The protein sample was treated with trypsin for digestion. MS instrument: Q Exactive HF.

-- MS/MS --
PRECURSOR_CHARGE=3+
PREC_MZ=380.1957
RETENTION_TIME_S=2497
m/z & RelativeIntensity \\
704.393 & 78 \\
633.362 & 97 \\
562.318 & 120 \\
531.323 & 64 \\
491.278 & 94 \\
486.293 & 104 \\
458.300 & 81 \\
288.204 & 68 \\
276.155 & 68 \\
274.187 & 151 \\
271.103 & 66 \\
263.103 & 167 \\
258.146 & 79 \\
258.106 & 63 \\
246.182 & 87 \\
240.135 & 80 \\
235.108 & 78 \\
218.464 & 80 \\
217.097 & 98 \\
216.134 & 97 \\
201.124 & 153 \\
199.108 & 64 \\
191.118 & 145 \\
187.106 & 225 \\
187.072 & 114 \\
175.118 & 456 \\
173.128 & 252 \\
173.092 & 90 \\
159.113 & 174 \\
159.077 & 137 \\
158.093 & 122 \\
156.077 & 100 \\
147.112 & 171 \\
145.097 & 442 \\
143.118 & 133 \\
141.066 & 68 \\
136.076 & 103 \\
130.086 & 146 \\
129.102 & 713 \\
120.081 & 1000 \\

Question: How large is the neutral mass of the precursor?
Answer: Using (m/z − 1.00728) × 3, the mass is 1137.565 Da.

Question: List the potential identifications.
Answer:
1. TAFDAAASKEK: 0.99

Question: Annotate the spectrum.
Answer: 120.081: Imm-F, 129.102: y1-H2O, 130.086: y1-NH3, 145.097: a2, 147.112: y1, 173.092: b2, 258.106: int DAA, 258.146: y2-H2O, 276.155: y2, 491.278: y4, 562.318: y5, 704.393: y7

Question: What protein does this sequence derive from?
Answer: Acyl-CoA-binding protein (IFM53868_03001, A0ABQ1AFQ1, Aspergillus udagawae), residues 9 to 19 (other genes whose proteins hold it: 4).